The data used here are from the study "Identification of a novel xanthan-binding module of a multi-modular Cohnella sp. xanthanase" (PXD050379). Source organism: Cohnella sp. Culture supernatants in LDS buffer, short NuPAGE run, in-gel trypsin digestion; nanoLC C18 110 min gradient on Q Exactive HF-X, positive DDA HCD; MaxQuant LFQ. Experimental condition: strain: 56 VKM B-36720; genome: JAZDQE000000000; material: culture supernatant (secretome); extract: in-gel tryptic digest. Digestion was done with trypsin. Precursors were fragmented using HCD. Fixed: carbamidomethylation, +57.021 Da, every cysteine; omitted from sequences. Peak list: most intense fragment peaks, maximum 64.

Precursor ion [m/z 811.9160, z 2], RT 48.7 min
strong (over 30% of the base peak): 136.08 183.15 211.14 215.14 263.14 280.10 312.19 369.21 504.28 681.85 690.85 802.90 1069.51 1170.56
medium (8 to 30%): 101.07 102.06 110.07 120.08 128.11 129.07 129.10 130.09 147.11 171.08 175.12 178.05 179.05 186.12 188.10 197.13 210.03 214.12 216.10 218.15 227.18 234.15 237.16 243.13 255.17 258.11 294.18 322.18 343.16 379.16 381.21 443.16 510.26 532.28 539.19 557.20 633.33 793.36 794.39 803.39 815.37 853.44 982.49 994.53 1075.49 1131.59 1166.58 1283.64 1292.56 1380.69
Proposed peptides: {"ELPLTSEE[Methyl]TVEYAK": 0.80}
Peak labels: [(102.06, "a_1"), (129.10, "y_1-H2O"), (130.09, "y_1-NH3"), (136.08, "immonium Y"), (147.11, "y_1"), (183.15, "internal LP-CO"), (211.14, "internal LP"), (215.14, "a_2"), (218.15, "y_2"), (243.13, "b_2"), (312.19, "a_3"), (322.18, "b_3-H2O"), (381.21, "y_3"), (510.26, "y_4"), (681.85, "y_12-H2O++"), (690.85, "y_12++"), (802.90, "precursor-H2O++"), (803.39, "precursor-NH3++"), (853.44, "y_7"), (982.49, "y_8"), (1069.51, "y_9"), (1170.56, "y_10"), (1283.64, "y_11"), (1380.69, "y_12")]